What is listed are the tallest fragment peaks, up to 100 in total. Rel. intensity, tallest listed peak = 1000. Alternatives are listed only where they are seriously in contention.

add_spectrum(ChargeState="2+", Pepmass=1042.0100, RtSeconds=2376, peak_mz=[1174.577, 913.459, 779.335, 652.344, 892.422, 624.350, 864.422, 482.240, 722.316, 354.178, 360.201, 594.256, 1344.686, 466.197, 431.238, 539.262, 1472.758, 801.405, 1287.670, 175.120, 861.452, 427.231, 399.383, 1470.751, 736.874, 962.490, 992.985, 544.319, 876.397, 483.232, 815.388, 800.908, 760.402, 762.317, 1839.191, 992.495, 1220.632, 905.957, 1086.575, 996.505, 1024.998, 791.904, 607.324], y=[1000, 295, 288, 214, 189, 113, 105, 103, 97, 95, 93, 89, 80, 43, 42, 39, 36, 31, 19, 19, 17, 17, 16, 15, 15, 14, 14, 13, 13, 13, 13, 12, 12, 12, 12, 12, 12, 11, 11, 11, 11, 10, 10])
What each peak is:
- y1+, 175.12
- internal PGAQ, 354.18
- y3+, 360.20
- internal QQGI, 427.23
- y4+, 431.24
- b5-NH3+, 466.20
- internal PGAQQ, 482.24
- b5+, 483.23
- y10++, 539.26
- y5+, 544.32
- b6-NH3+, 594.26
- b7-NH3+, 722.32
- y14++, 736.87
- y7+, 760.40
- b8-NH3+, 779.34
- y15-H2O++, 791.90
- y15++, 800.91
- y8+, 861.45
- b9-NH3+, 892.42
- y18++, 913.46
- y9+, 962.49
- y11+, 1174.58
- y12+, 1287.67
- y13+, 1344.69
- y14+, 1472.76
Likeliest peptide: QEPGAQQGIPDTTSELAGQR
Certainty: very high
Chemical formula: C85H139N27O34; Matched intensity: 81%; From protein: Break repair meiotic recombinase recruitment factor 1 (BRME1, Q0VDD7); Residues: 494-513; Order not fixed by the main ion series: Q1-E2, P3-A5, S14-E15, G18-Q19

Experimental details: The sample derives from Homo sapiens. Fragmentation: HCD.